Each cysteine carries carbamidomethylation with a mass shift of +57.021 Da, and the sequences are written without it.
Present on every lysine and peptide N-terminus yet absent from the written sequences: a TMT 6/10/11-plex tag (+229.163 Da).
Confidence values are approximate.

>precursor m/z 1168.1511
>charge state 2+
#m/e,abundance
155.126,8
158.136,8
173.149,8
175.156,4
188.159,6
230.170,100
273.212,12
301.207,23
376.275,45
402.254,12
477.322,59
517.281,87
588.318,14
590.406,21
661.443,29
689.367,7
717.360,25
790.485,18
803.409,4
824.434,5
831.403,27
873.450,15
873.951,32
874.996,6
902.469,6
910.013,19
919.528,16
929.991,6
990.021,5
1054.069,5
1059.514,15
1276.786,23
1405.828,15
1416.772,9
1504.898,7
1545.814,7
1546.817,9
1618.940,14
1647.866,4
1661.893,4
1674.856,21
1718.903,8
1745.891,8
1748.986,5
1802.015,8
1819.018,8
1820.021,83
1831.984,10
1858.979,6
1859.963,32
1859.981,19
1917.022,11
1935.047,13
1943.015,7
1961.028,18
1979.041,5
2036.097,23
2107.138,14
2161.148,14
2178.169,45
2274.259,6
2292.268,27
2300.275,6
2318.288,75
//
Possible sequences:
  ATDAENVEKEEAITK: 99%
Calculated mass: 2334.2887 Da
Precursor mass error: -0.5 ppm
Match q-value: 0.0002
Source protein: Trigger factor (tig, P66934)
Fragment matches:
m/z 230.170: tag ion
m/z 273.212: a_1
m/z 301.207: b_1
m/z 376.275: y_1
m/z 402.254: b_2
m/z 477.322: y_2
m/z 517.281: b_3
m/z 588.318: b_4
m/z 590.406: y_3
m/z 661.443: y_4
m/z 689.367: a_5
m/z 717.360: b_5
m/z 790.485: y_5
m/z 803.409: a_6
m/z 831.403: b_6
m/z 873.450: b_12 2+
m/z 873.951: b_12 2+ iso1
m/z 910.013: y_12 2+
m/z 919.528: y_6
m/z 929.991: b_13 2+
m/z 1059.514: b_8
m/z 1276.786: y_7
m/z 1405.828: y_8
m/z 1416.772: b_9
m/z 1504.898: y_9
m/z 1545.814: b_10
m/z 1546.817: b_10 iso1
m/z 1618.940: y_10
m/z 1674.856: b_11
m/z 1745.891: b_12
m/z 1819.018: y_12
m/z 1858.979: b_13
m/z 1917.022: y_13-NH3

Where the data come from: The sample was taken from Staphylococcus aureus. Experimental condition: tmt mix: ticagrelor doses and temperatures (2D thermal proteome profiling). Digestion enzyme: trypsin. Acquired on Q Exactive.